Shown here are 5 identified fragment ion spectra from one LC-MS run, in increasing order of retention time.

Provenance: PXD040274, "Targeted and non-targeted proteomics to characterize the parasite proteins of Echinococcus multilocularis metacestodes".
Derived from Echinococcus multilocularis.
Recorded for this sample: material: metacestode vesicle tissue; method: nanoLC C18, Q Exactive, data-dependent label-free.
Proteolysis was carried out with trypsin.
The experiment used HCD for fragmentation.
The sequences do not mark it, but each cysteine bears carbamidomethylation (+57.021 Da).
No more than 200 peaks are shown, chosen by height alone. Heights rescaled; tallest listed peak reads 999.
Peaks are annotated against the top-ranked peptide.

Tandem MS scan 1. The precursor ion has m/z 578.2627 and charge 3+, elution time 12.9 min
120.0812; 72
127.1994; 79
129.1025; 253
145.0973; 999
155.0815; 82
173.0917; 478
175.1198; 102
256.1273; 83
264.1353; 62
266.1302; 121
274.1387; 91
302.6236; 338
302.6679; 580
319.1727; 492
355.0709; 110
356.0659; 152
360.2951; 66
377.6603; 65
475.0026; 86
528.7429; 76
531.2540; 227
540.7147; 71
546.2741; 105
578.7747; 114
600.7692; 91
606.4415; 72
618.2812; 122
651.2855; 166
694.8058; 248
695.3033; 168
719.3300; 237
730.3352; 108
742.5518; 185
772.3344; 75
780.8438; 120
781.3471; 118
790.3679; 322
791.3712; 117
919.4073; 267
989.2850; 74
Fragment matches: 145.0973 (a2) | 155.0815 (b2-18) | 173.0917 (b2) | 175.1198 (y1) | 256.1273 (b3-18) | 266.1302 (y5(2+)) | 274.1387 (b3) | 319.1727 (y3) | 528.7429 (y10(2+)) | 531.2540 (y5) | 600.7692 (y12(2+)) | 618.2812 (y6) | 651.2855 (y13(2+)) | 694.8058 (y14(2+)) | 695.3033 (y14(2+) M+1) | 719.3300 (y7) | 730.3352 (y15(2+)) | 772.3344 (y16-17(2+)) | 780.8438 (y16(2+)) | 781.3471 (y16(2+) M+1) | 790.3679 (y8) | 791.3712 (y8 M+1) | 919.4073 (y9)
Ranking:
- TATASTGSHEATSPDGSR: 0.99

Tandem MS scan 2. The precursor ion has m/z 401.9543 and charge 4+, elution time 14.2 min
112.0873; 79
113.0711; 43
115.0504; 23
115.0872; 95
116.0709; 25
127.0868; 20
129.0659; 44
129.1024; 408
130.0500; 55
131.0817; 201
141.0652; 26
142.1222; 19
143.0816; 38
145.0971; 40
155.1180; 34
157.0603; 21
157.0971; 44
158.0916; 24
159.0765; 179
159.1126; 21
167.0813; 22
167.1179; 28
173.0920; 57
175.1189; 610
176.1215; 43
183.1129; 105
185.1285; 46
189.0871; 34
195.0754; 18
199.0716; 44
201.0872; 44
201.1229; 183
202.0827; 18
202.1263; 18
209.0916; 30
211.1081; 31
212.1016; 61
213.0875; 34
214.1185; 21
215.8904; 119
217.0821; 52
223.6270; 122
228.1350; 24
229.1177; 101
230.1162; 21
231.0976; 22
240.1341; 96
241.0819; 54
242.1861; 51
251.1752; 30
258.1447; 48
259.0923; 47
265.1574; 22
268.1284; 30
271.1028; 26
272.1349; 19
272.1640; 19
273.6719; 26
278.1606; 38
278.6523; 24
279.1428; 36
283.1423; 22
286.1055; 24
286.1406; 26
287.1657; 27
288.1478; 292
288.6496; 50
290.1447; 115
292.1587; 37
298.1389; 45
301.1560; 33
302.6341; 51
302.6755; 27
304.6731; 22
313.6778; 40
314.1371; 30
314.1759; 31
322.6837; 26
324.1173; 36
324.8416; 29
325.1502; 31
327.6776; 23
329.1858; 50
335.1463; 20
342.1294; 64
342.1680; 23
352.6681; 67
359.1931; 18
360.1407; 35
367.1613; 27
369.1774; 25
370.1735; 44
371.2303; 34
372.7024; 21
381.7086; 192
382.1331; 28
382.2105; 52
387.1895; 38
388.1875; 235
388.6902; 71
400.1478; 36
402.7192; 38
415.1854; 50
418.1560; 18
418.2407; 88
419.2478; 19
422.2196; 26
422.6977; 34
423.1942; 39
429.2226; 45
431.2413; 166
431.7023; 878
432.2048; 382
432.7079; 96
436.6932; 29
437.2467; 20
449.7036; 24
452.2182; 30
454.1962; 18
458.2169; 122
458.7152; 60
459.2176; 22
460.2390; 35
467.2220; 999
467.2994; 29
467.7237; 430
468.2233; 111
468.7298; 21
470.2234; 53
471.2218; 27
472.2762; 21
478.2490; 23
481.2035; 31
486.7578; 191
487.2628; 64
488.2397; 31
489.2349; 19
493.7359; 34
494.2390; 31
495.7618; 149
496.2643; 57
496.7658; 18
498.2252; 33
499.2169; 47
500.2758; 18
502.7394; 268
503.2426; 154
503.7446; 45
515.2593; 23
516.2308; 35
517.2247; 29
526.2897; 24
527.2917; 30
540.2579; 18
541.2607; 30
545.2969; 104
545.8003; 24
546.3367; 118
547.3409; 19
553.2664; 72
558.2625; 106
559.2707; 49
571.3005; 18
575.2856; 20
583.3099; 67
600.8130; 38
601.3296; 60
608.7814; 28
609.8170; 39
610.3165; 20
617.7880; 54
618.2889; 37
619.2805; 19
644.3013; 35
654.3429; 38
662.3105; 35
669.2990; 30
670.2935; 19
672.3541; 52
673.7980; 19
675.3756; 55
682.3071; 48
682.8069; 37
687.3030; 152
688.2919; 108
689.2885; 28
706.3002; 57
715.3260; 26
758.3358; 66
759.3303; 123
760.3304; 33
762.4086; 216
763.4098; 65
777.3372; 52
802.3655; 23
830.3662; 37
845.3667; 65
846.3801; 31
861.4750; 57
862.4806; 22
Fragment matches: 112.0873 (immonium R-17) | 115.0872 (int AA-28) | 131.0817 (int AS-28) | 141.0652 (int AS-18) | 143.0816 (int AA) | 145.0971 (int TA-28) | 158.0916 (y1-17) | 159.0765 (int AS) | 173.0920 (int TA) | 175.1189 (y1) | 176.1215 (y1 M+1) | 201.0872 (int AE) | 213.0875 (int ET-18) | 223.6270 (y3(2+)) | 231.0976 (int ET) | 240.1341 (int KE-18) | 241.0819 (int EE-18) | 242.1861 (b2) | 258.1447 (int KE) | 259.0923 (int EE) | 272.1349 (y2-18) | 279.1428 (y4-18(2+)) | 288.1478 (y4(2+)) | 288.6496 (y4(2+) M+1) | 290.1447 (y2) | 292.1587 (b5-18(2+)) | 327.6776 (b6-18(2+)) | 342.1294 (int EET-18) | 352.6681 (y5(2+)) | 360.1407 (int EET) | 369.1774 (y10(3+)) | 371.2303 (b3) | 387.1895 (int KEE) | 388.1875 (y6(2+)) | 388.6902 (y6(2+) M+1) | 422.6977 (y7-18(2+)) | 423.1942 (y7-17(2+)) | 429.2226 (y3-17) | 431.7023 (y7(2+)) | 432.2048 (y7(2+) M+1) | 432.7079 (y7(2+) M+2) | 458.2169 (y8-18(2+)) | 458.7152 (y8-18(2+) M+1) | 459.2176 (y8-18(2+) M+2) | 467.2220 (y8(2+)) | 467.7237 (y8(2+) M+1) | 468.2233 (y8(2+) M+2) | 472.2762 (a4) | 493.7359 (y9-18(2+)) | 494.2390 (y9-18(2+) M+1) | 500.2758 (b4) | 502.7394 (y9(2+)) | 503.2426 (y9(2+) M+1) | 503.7446 (y9(2+) M+2) | 553.2664 (y10(2+)) | 558.2625 (y4-17) | 559.2707 (y4-17 M+1) | 575.2856 (y4) | 583.3099 (b5-18) | 608.7814 (y11-18(2+)) | 617.7880 (y11(2+)) | 618.2889 (y11(2+) M+1) | 654.3429 (b6-18) | 672.3541 (b6) | 673.7980 (y12-17(2+)) | 682.3071 (y12(2+)) | 682.8069 (y12(2+) M+1) | 687.3030 (y5-17) | 758.3358 (y6-17) | 845.3667 (y7-17)
Ranking:
- LKEETAASAEERDR: 0.99
Another precursor seems to contribute: VGGSSEVEVSEKKDR, charge 4, m/z 402.21; its peaks: 157.0971 (b2) | 214.1185 (b3) | 418.2407 (y3) | 517.2247 (b6) | 546.3367 (y4) | 675.3756 (y5) | 762.4086 (y6) | 861.4750 (y7)

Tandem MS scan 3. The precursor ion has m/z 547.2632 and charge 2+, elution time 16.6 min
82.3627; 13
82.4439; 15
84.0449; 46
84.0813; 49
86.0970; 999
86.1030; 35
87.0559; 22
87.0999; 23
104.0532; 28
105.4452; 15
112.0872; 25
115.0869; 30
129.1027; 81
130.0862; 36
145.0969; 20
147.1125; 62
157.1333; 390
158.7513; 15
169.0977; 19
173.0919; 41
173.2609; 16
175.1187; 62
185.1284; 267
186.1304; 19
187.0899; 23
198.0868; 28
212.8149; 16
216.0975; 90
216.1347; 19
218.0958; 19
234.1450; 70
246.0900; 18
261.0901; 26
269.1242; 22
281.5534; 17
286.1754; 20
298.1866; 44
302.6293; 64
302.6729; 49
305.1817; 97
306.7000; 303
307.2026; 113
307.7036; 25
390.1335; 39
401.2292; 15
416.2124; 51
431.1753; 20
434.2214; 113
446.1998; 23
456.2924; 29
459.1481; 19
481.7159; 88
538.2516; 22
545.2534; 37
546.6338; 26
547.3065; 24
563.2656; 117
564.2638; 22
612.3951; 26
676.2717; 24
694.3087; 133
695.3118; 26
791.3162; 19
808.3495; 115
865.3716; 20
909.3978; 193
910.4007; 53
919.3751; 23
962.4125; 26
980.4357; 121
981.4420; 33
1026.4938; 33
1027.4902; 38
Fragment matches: 84.0449 (immonium E-18) | 84.0813 (immonium K-17) | 86.0970 (immonium L/I) | 87.0559 (immonium N) | 87.0999 (immonium L/I M+1) | 104.0532 (immonium M) | 129.1027 (y1-18) | 130.0862 (y1-17) | 145.0969 (int AT-28) | 147.1125 (y1) | 157.1333 (a2) | 173.0919 (int AT) | 185.1284 (b2) | 186.1304 (b2 M+1) | 198.0868 (int TN-18) | 216.0975 (int TN) | 216.1347 (y2-18) | 218.0958 (int NM-28) | 234.1450 (y2) | 246.0900 (int NM) | 261.0901 (int ME) | 286.1754 (b3) | 305.1817 (y3) | 390.1335 (int MEE) | 416.2124 (y4-18) | 434.2214 (y4) | 446.1998 (y8-18(2+)) | 481.7159 (y9-18(2+)) | 545.2534 (y5-18) | 563.2656 (y5) | 564.2638 (y5 M+1) | 694.3087 (y6) | 695.3118 (y6 M+1) | 791.3162 (y7-17) | 808.3495 (y7) | 909.3978 (y8) | 910.4007 (y8 M+1) | 980.4357 (y9) | 981.4420 (y9 M+1)
Ranking:
- IATNMEEASK: 0.99

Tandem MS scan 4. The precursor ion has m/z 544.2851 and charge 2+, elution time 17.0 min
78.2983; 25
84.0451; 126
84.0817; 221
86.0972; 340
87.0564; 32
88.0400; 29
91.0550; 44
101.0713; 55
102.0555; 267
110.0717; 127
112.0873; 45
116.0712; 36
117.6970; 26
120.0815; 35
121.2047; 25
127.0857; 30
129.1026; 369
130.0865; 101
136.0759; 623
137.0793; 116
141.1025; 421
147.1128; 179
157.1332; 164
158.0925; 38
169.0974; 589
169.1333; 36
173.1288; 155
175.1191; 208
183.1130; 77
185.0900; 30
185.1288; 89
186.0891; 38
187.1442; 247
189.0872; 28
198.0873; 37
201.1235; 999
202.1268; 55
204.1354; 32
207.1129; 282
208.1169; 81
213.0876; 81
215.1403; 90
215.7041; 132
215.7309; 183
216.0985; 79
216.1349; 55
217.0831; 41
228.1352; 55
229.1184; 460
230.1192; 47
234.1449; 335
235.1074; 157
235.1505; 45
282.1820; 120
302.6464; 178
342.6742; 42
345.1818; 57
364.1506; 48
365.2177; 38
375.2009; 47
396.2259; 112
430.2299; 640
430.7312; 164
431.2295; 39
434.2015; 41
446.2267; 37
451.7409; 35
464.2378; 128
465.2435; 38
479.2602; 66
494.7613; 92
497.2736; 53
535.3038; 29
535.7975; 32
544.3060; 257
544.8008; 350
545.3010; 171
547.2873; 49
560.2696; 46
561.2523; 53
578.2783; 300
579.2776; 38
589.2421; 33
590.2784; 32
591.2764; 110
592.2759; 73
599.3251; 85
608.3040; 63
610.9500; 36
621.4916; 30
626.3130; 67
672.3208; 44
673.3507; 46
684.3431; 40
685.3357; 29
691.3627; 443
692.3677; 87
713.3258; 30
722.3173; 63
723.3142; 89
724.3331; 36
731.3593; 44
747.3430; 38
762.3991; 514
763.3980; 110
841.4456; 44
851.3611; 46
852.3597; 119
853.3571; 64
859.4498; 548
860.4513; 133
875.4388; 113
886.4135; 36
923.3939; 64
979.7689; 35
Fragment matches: 84.0451 (immonium E-18) | 84.0817 (immonium K-17) | 86.0972 (immonium L/I) | 87.0564 (immonium N) | 102.0555 (immonium E) | 129.1026 (y1-18) | 130.0865 (y1-17) | 141.1025 (int PA-28) | 147.1128 (y1) | 157.1332 (int AI-28) | 169.0974 (int PA) | 185.1288 (int AI) | 189.0872 (int ES-28) | 198.0873 (int NT-18) | 201.1235 (a2) | 202.1268 (a2 M+1) | 216.0985 (int NT) | 216.1349 (y2-18) | 217.0831 (int ES) | 228.1352 (int IN) | 229.1184 (b2) | 230.1192 (b2 M+1) | 234.1449 (y2) | 235.1505 (y2 M+1) | 282.1820 (int PAI) | 396.2259 (int PAIN) | 430.2299 (y8(2+)) | 430.7312 (y8(2+) M+1) | 431.2295 (y8(2+) M+2) | 446.2267 (y4-18) | 464.2378 (y4) | 465.2435 (y4 M+1) | 497.2736 (int PAINT) | 560.2696 (y5-18) | 561.2523 (y5-17) | 578.2783 (y5) | 579.2776 (y5 M+1) | 626.3130 (int PAINTE) | 673.3507 (y6-18) | 691.3627 (y6) | 692.3677 (y6 M+1) | 762.3991 (y7) | 763.3980 (y7 M+1) | 841.4456 (y8-18) | 859.4498 (y8) | 860.4513 (y8 M+1)
Ranking:
- VEPAINTESK: 0.99

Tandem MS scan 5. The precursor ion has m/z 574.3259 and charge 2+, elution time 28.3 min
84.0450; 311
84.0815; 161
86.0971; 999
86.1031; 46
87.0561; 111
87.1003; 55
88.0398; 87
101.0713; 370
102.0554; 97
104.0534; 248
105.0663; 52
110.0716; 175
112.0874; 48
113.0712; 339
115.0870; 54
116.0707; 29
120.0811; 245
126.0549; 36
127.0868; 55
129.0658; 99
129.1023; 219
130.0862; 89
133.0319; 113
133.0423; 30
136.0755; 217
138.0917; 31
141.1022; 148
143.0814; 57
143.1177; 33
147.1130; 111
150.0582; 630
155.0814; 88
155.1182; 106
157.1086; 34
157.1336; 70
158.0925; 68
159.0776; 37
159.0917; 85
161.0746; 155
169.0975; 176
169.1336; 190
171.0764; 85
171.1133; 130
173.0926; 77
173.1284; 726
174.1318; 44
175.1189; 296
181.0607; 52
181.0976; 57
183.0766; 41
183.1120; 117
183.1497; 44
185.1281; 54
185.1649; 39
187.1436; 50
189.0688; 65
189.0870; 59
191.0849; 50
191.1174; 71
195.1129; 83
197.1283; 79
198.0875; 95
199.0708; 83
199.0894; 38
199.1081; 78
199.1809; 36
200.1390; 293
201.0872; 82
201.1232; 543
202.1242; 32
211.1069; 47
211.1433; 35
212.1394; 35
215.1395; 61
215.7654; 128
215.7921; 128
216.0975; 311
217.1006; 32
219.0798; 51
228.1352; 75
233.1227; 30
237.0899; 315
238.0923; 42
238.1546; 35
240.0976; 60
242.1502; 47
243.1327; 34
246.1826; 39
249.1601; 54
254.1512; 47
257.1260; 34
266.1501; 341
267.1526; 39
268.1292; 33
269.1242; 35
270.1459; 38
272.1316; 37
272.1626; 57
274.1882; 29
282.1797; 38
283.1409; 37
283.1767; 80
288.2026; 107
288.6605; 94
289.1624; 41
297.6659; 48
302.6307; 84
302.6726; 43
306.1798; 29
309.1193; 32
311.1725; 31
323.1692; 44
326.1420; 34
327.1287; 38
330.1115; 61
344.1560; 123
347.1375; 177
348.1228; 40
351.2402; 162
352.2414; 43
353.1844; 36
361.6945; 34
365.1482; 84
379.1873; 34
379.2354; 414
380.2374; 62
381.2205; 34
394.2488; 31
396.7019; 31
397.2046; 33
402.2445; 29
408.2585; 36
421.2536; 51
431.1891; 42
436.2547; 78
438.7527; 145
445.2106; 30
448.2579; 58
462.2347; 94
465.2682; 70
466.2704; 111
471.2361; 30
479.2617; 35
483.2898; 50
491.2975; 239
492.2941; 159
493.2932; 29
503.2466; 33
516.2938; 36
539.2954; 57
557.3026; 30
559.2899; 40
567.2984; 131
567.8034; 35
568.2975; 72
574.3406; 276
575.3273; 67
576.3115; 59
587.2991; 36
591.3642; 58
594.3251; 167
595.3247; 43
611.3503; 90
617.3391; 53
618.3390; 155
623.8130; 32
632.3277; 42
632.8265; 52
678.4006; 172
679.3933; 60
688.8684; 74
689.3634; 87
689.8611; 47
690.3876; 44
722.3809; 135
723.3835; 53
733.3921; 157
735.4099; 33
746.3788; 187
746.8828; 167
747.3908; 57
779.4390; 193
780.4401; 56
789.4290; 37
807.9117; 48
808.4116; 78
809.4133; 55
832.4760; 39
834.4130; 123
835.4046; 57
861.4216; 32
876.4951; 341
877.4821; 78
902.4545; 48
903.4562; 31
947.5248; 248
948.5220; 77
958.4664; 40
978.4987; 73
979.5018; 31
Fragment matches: 112.0874 (immonium R-17) | 120.0811 (immonium F) | 157.1086 (y1-18) | 158.0925 (y1-17) | 173.1284 (a2) | 174.1318 (a2 M+1) | 175.1189 (y1) | 183.1120 (b2-18) | 201.1232 (b2) | 202.1242 (b2 M+1) | 254.1512 (b3-18) | 270.1459 (int APT) | 272.1626 (b3) | 274.1882 (y2) | 381.2205 (y7-18(2+)) | 421.2536 (y3) | 438.7527 (y8(2+)) | 465.2682 (y9-18(2+)) | 492.2941 (y4) | 493.2932 (y4 M+1) | 557.3026 (b6) | 591.3642 (y5) | 678.4006 (y6) | 779.4390 (y7) | 780.4401 (y7 M+1) | 876.4951 (y8) | 947.5248 (y9) | 948.5220 (y9 M+1)
Ranking:
- TVAPTSVAFVR: 0.99